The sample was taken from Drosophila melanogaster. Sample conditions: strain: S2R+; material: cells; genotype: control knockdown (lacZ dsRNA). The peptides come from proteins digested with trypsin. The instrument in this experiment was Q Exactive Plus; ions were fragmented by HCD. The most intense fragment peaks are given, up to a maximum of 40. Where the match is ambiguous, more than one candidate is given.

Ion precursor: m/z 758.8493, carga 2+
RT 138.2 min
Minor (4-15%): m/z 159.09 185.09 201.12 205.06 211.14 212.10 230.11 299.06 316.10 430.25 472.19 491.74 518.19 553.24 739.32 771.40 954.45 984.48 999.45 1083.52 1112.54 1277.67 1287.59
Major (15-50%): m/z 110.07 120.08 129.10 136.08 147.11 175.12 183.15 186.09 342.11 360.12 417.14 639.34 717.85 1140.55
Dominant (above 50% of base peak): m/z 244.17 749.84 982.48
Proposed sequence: QTM[Oxidation]GTPC[Nethylmaleimide]LNWPK (high)
Elemental formula: C66H101N17O20S2
Error: -0.6 ppm
Intensity explained: 58%
Cleavages seen: 7 of 11
Protein: DNA-directed RNA polymerase I subunit RPA2 (Polr1B, P20028)
Identified fragments:
129.10 → y1-18
147.11 → y1
159.09 → immonium W
205.06 → int. M[Oxidation]G
212.10 → b2-18
230.11 → b2
244.17 → y2
360.12 → b3-17
417.14 → b4-17
430.25 → y3
491.74 → y7^2
518.19 → b5-17
553.24 → int. PC[Nethylmaleimide]LN
739.32 → int. PC[Nethylmaleimide]LNW
749.84 → parent-18^2
982.48 → y7
1083.52 → y8
1140.55 → y9
1287.59 → y10